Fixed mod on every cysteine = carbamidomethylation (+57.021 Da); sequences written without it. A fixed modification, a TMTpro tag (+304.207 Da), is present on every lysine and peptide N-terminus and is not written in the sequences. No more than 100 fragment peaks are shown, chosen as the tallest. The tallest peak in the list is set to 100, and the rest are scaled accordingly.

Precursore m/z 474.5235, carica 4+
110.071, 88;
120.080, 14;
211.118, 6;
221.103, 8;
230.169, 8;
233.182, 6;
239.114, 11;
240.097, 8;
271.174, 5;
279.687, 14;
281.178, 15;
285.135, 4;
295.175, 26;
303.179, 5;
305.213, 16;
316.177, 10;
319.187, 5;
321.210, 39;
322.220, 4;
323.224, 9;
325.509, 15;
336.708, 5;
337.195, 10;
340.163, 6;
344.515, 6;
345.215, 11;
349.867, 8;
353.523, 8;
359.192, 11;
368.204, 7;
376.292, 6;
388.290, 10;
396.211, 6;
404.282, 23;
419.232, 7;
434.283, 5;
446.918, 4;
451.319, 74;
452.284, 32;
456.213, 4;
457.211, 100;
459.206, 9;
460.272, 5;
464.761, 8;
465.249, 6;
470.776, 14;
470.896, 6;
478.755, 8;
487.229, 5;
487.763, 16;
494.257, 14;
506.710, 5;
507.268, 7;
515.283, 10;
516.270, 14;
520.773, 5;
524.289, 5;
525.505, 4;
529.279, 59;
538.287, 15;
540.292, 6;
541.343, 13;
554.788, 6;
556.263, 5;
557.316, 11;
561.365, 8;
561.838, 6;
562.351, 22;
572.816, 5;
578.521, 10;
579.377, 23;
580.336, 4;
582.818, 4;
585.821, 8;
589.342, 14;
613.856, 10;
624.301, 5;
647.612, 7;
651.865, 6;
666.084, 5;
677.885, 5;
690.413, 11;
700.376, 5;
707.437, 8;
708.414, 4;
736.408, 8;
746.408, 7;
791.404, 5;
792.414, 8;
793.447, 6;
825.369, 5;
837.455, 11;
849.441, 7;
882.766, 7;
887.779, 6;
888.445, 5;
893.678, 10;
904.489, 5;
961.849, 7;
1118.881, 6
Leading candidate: FHFTHTIQQK
Chance of being right: 99%
Modifications: only the fixed ones | Molecular formula: C76[13C]14H137N19[15N]4O21 | Theoretical neutral mass: 1894.0710 Da | Mass error: -3.2 ppm | Intensity explained: 46% | Backbone bonds with an ion: 9 of 9 | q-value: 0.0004 | Source protein: Neurofascin (NFASC, O94856) | Position in protein: 217-226 | Protein's organism: Homo sapiens | Measured neutral mass: 1894.065 Da | Residues whose order the peaks leave open: none
Peaks accounted for:
- y1, 451.319
- y2, 579.377
- y3, 707.437
- y7++, 580.336
- b1, 452.284
- b2, 589.342
- b2++, 295.175
- b3, 736.408
- b4, 837.455
- b4++, 419.232
- b5++, 487.763
- b5+++, 325.509
- b6++, 538.287
- b6+++, 359.192
- y2-H2O, 561.365
- y2-NH3, 562.351
- y3-NH3, 690.413
- b5-H2O++, 478.755
- b6-H2O++, 529.279
- b7-H2O++, 585.821
- a3, 708.414
- TH-CO internal, 211.118
- TH-H2O internal, 221.103
- TH internal, 239.114
- HF internal, 285.135
- THT internal, 340.163
- FTHT internal, 487.229
- immonium H, 110.071
- immonium F, 120.080
- tag ion, 305.213

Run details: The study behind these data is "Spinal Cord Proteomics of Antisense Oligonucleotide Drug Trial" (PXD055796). The sample was obtained from Homo sapiens. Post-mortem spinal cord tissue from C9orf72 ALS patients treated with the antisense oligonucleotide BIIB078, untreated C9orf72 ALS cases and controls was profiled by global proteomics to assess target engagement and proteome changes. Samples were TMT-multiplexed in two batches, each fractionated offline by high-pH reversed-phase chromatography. Conditions of this sample: run type: fraction series; material: spinal cord tissue; extract: high-pH reversed-phase peptide fraction; fraction: 28. The protein sample was treated with trypsin for digestion. MS/MS on Orbitrap Astral, fragmentation by HCD.